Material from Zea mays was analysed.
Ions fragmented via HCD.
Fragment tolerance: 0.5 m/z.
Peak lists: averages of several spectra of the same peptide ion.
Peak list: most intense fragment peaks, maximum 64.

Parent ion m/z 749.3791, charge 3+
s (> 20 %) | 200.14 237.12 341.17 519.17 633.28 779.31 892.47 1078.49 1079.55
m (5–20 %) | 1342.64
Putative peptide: NILYTEGITYGELFLENEK (0.90)
Modifications: none
Calculated monoisotopic mass: 2245.1154 Da
Share of listed intensity explained: 88%
Annotated peaks:
* 200.14 = a2
* 341.17 = b3
* 519.17 = y4
* 779.31 = y6
* 892.47 = y7
* 1078.49 = y9
* 1079.55 = y9 13C
* 1342.64 = y11